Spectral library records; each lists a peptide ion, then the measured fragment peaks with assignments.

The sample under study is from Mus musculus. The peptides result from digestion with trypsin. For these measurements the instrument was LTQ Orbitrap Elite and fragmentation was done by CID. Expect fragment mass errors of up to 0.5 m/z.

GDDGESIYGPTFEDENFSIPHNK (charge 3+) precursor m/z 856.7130
244.2; 9% "y2-NH3"
256.2; 11%
261.3; 10% "y2"
265.2; 15%
267.1; 11%
312.1; 10%
318.3; 10%
337.3; 7%
338.2; 11%
353.4; 15%
356.1; 9%
357.4; 7%
364.4; 10%
370.2; 18%
375.3; 7%
379.0; 16%
382.3; 12%
389.2; 38%
398.3; 7% "y3"
409.3; 11%
411.3; 10%
412.4; 11%
413.3; 9%
423.3; 12%
428.4; 7%
438.2; 18%
443.2; 8%
456.4; 8% "b5-H2O"
470.4; 13%
474.3; 44% "b5"
477.3; 18% "y4-H2O"
488.4; 12%
495.4; 100% "y4"
502.2; 9%
511.3; 20%
514.3; 16%
545.3; 8%
609.6; 11%
626.5; 25%
628.3; 7%
656.5; 19% "y11-H2O^2+ or b7-H2O"
666.3; 8%
674.2; 13% "b7"
695.6; 10% "y6"
733.3; 12%
812.5; 15%
821.4; 17%
837.6; 18% "b8"
838.2; 8% "y14^2+"
843.3; 8%
894.5; 7% "b9"
895.7; 8%
913.4; 14%
1045.8; 9%
1085.7; 10% "y9"
1104.7; 11%
1106.8; 7%
1186.7; 7%
1201.0; 10%
1237.6; 7%
1329.8; 8% "y11"
1382.9; 9%
1388.0; 8%
1582.9; 12%
Match confidence: very high

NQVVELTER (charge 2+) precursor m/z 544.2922
169.1; 12%
173.2; 6%
175.1; 19% "y1"
181.1; 7%
184.1; 7%
185.0; 18%
186.0; 31%
199.2; 5%
201.2; 11%
209.0; 23%
213.0; 19%
214.0; 9%
221.2; 7%
225.0; 7% "b2-H2O"
226.0; 50% "b2-NH3"
242.9; 94% "b2"
249.3; 5%
254.1; 18%
280.1; 7%
285.3; 32%
286.2; 7%
299.2; 6%
304.2; 21% "y2"
307.1; 6%
308.2; 7%
317.3; 5%
325.3; 9% "b3-NH3"
334.0; 15%
341.1; 7%
342.3; 71% "b3"
365.4; 16%
370.2; 8%
383.3; 38%
393.4; 64%
398.2; 13%
405.4; 22% "y3"
411.1; 100%
413.3; 6% "a4"
417.3; 6%
418.2; 9%
424.3; 9% "b4-NH3"
441.2; 25% "b4"
475.2; 21%
476.3; 7%
492.5; 5%
493.4; 8%
518.3; 11% "y4"
525.3; 14%
526.3; 13%
527.4; 9%
535.4; 11% "p-H2O^2+"
588.5; 9%
594.4; 10%
612.5; 6%
647.4; 48% "y5"
689.6; 16%
690.5; 14%
745.4; 6%
746.4; 81% "y6"
747.7; 6%
802.6; 20%
845.5; 50% "y7"
873.3; 12%
901.5; 11%
Match confidence: very high

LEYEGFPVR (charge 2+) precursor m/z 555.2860
157.3; 35% "y1-H2O"
162.4; 7%
164.1; 8%
165.1; 40%
173.1; 22%
175.2; 19% "y1"
183.0; 10%
187.1; 9%
202.3; 18%
212.3; 10%
215.1; 87% "a2"
225.2; 21% "b2-H2O"
228.1; 7%
242.2; 23%
243.2; 100% "b2"
268.3; 11%
269.2; 8%
279.2; 95%
280.3; 28%
289.1; 10%
295.3; 22%
305.1; 8%
307.4; 45%
317.3; 32%
358.4; 7%
371.4; 75% "y3"
372.2; 17%
381.1; 11%
397.1; 35%
402.5; 15%
406.4; 8% "b3"
420.2; 7%
428.3; 15%
456.4; 6%
466.3; 28%
496.6; 20%
517.5; 20%
518.5; 50% "y4"
519.4; 60%
526.3; 36%
527.5; 40%
534.5; 15%
535.4; 74% "b4"
537.2; 54%
538.2; 26%
561.3; 12%
575.4; 57% "y5"
591.5; 36%
619.6; 51%
654.5; 8%
704.6; 20% "y6"
740.5; 15%
867.4; 28% "y7"
868.5; 30%
904.8; 13%
1015.6; 22%
Match confidence: very high

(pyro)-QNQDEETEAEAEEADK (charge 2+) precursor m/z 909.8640
280.1; 25%
302.4; 22%
305.6; 33%
319.1; 39%
333.1; 23% "y3"
444.3; 21% "y4-H2O"
448.3; 45%
451.4; 39% "b4-H2O"
462.5; 45% "y4"
469.3; 16% "b4"
481.3; 63%
591.4; 28% "y5"
593.3; 21%
595.4; 21%
642.7; 20%
662.2; 20% "y6"
674.4; 26%
675.4; 18%
707.6; 28%
710.8; 14%
733.3; 33%
748.2; 28%
770.4; 47%
776.4; 60%
791.6; 24% "y7"
794.6; 47%
820.5; 19%
846.6; 10%
862.3; 14% "y8"
866.6; 25%
879.4; 22%
891.4; 34%
892.5; 14%
893.5; 100%
939.3; 40%
957.6; 56% "b8"
1010.3; 33%
1054.3; 11%
1092.8; 17% "y10"
1148.6; 33%
1451.8; 42%
Match confidence: very high

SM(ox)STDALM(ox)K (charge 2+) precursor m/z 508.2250
135.9; 4%
137.0; 3%
147.2; 6% "y1"
153.1; 9%
153.9; 42%
158.2; 3%
171.0; 21%
172.1; 4%
175.1; 7%
200.0; 30%
201.2; 7%
206.1; 8%
217.0; 3% "b2-H2O"
218.1; 17%
230.3; 2%
231.3; 2%
234.3; 8%
235.0; 100% "b2"
236.0; 8%
258.3; 6%
268.4; 3%
286.2; 3%
294.3; 12% "y2 or a3"
304.2; 7% "b3-H2O"
321.2; 11%
322.2; 13% "b3"
334.4; 3%
405.2; 10% "b4-H2O"
406.4; 4% "b4-H2O M+1"
407.3; 5% "y3"
408.3; 3%
413.3; 2%
415.3; 4%
422.3; 3%
444.2; 5%
449.3; 2%
464.3; 4%
465.2; 4%
473.3; 5%
476.3; 6%
477.1; 3%
478.5; 22% "y4"
483.1; 3%
489.2; 3%
490.1; 14%
491.4; 9%
499.3; 17% "p-H2O^2+"
538.2; 5% "b5"
539.1; 3%
591.3; 3% "b6-H2O"
593.4; 12% "y5"
594.4; 3% "y5 M+1"
694.4; 26% "y6"
695.5; 3% "y6 M+1"
728.5; 4%
752.5; 3%
763.5; 15% "y7-H2O"
764.5; 9% "y7-H2O M+1"
781.4; 94% "y7"
782.4; 32% "y7 M+1"
833.5; 3%
851.7; 4%
869.6; 3%
870.7; 2%
Match confidence: very high

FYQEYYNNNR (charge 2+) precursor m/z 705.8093
231.1; 10%
234.1; 20%
235.1; 15%
244.9; 15%
247.2; 10%
251.0; 46%
254.1; 85%
255.1; 42%
258.2; 14%
261.0; 9%
283.0; 35% "a2"
284.1; 9%
302.0; 10%
311.1; 19% "b2"
320.0; 20%
343.2; 14%
379.3; 19%
380.1; 26%
381.2; 14%
403.1; 16% "y3"
421.2; 17% "b3-H2O"
429.2; 11%
435.3; 10%
439.2; 28% "b3"
451.3; 10%
452.3; 12%
454.2; 10%
475.3; 11%
487.2; 9%
514.2; 11%
517.2; 65% "y4"
524.3; 10%
525.3; 12%
552.4; 12%
567.4; 10%
568.3; 26% "b4"
609.2; 13%
623.5; 12%
641.3; 66%
642.4; 14%
663.3; 10% "y5-NH3"
664.2; 9%
669.5; 9%
673.7; 9%
677.4; 12%
680.3; 57% "y5"
687.3; 100%
688.5; 39%
689.4; 14%
696.4; 21%
722.3; 36%
723.5; 18%
731.5; 13% "b5"
763.5; 13%
774.5; 10%
843.4; 34% "y6"
858.6; 12%
894.6; 17% "b6"
958.6; 17%
972.5; 23% "y7"
1100.6; 13% "y8"
1138.5; 22%
1139.6; 12%
1158.6; 12%
Match confidence: very high